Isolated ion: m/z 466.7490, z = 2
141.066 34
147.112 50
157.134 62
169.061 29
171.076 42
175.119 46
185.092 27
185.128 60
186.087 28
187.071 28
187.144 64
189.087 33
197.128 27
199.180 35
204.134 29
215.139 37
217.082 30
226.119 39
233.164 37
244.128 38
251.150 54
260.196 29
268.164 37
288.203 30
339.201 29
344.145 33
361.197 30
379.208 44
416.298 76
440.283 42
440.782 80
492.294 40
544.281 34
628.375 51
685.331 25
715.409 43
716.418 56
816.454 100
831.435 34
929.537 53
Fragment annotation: y1 147.112, y2 260.196, y6 716.418, y7 831.435, b2 217.082, a2 189.087
Top candidate: TDDLDLLK (very likely, 90%)
Theoretical neutral mass: 931.4862 Da; Precursor error: -3.0 ppm; Explained intensity: 14%; Backbone bonds with an ion: 4 of 7; From protein: Scavenger receptor cysteine-rich type 1 protein M130 (Cd163, A0A0G2JVY2); Precursor neutral mass: 931.483 Da
Further peaks fit a co-eluting peptide: IAATILTSPDLRK, 3+, precursor 466.95. Ions: b2 185.128, y3 416.298, y5 628.375, y6 715.409, y7 816.454, y8 929.537

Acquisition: organism=Rattus norvegicus. Experimental condition: strain: Sprague-Dawley; material: liver; treatment: none (standard diet alone); dose: 0 mg/kg body weight; medium: standard diet; time: 12 weeks. Cleaved with trypsin. Note that the data were acquired on Q Exactive with HCD fragmentation.